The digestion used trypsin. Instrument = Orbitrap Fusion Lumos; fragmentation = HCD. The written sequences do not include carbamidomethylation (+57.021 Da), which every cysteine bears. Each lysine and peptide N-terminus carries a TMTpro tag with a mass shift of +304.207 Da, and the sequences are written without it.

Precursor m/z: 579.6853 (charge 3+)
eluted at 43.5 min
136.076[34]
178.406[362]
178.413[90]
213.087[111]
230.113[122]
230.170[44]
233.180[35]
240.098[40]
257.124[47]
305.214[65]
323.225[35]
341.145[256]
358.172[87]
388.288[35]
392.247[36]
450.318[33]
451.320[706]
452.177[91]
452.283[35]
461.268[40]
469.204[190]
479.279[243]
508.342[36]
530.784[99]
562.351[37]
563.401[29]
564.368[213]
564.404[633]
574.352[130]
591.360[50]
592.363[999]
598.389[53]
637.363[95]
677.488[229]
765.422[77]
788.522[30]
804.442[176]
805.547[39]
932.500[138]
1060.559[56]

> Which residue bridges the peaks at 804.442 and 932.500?
For a gap of 128.058, the match is glutamine (Q), with residue mass 128.059.

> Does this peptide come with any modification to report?
No modification to report.

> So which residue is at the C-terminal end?
K = lysine.

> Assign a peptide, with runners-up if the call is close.
SSIPDQQLLK (99%)

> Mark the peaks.
451.320 -> y1 | 564.404 -> y2 | 677.488 -> y3 | 805.547 -> y4 | 392.247 -> b1 | 479.279 -> b2 | 592.363 -> b3 | 804.442 -> b5 | 932.500 -> b6 | 1060.559 -> b7 | 788.522 -> y4-NH3 | 461.268 -> b2-H2O | 574.352 -> b3-H2O | 564.368 -> a3 | 213.087 -> PD internal | 257.124 -> QQ internal | 341.145 -> PDQ internal | 469.204 -> PDQQ internal | 305.214 -> tag ion

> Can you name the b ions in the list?
b1, b2, b3, b5, b6 and b7.

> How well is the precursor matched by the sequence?
The error is +0.7 ppm, given a calculated m/z of 579.6849.

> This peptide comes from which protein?
Shootin-1 (SHTN1, A0MZ66), residues 255 to 264.

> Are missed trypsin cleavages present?
No missed cleavages.